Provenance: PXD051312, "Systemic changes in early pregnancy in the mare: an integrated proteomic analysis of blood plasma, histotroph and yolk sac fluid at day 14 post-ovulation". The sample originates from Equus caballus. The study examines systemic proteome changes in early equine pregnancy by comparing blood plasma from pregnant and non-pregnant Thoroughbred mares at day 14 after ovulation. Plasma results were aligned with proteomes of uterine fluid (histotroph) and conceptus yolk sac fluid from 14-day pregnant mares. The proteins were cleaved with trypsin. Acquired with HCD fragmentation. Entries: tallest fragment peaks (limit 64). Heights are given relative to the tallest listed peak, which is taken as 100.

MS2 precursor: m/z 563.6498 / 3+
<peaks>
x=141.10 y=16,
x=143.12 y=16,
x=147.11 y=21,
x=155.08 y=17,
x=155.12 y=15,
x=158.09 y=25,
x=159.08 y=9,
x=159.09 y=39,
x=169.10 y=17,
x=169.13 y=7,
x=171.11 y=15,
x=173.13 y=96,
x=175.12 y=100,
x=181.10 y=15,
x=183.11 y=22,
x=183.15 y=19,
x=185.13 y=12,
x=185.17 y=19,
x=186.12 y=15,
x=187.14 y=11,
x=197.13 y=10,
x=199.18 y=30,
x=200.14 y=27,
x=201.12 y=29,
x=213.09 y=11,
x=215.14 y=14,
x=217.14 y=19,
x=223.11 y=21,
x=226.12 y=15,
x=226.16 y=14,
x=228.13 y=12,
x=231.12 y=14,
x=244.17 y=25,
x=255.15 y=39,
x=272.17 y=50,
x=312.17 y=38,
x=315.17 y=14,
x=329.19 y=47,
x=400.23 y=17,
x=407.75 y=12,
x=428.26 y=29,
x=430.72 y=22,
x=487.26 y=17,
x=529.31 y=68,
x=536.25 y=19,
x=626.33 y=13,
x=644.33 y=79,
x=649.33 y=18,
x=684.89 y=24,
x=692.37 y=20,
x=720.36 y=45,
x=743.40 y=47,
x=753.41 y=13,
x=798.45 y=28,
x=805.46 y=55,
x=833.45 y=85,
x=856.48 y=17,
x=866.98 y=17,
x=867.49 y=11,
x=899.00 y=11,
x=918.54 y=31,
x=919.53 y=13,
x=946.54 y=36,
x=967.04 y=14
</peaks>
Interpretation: SYERLALLVDTVGPR - 0.99
Modifications: none | Precursor error: +1.1 ppm | Share of listed intensity explained: 61% | Backbone bonds with an ion: 11 of 14 | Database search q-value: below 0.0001 | Protein match: Carboxypeptidase Q (CPQ, A0A9L0SPE8) | Protein positions: 63-77 | Taxon: Equus caballus
Ion assignments:
  155.08 internal GP
  158.09 y1-NH3
  173.13 internal TV-CO
  175.12 y1
  183.11 internal TV-H2O
  185.13 internal LA
  201.12 internal TV
  223.11 a2
  255.15 y2-NH3
  272.17 y2
  312.17 y3-NH3
  329.19 y3
  428.26 y4
  529.31 y5
  536.25 b4
  626.33 y6-H2O
  644.33 y6
  649.33 b5
  692.37 a6
  720.36 b6
  743.40 y7
  805.46 a7
  833.45 b7
  918.54 a8
  946.54 b8